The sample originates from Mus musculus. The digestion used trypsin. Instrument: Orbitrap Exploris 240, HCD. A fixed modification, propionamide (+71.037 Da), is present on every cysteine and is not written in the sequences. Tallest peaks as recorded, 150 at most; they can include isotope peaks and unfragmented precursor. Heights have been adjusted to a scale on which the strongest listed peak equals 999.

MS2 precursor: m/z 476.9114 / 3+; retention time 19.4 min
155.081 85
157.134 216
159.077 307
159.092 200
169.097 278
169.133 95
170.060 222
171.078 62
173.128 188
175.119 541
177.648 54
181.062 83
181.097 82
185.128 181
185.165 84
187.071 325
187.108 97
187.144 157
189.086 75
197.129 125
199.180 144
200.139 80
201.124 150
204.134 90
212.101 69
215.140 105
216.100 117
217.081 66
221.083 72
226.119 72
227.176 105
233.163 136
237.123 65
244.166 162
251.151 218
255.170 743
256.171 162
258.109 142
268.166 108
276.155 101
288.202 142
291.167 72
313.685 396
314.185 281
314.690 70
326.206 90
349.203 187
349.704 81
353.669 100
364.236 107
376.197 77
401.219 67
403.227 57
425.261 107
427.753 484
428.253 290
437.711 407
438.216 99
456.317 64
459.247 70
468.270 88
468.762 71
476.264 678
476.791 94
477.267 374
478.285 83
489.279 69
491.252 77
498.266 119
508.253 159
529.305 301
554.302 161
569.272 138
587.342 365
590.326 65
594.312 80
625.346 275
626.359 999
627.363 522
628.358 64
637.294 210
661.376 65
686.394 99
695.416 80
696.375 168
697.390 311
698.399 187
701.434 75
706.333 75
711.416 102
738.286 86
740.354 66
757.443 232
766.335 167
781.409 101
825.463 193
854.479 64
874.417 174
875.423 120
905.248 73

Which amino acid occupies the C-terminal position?
It is lysine (K).

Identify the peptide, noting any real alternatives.
THSPPPDAPRPEK
Estimated confidence: 90%

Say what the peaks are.
y3^2 = 187.108; b4^2 = 212.101; y2 = 276.155; y5^2 = 313.685; y5^2 13C = 314.185; y6^2 = 349.203; y6^2 13C = 349.704; y4 = 529.305; y5 = 626.359; y5 13C = 627.363; y6 = 697.390; y6 13C = 698.399

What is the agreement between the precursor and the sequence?
Error -2.3 ppm vs. calculated m/z 476.9125.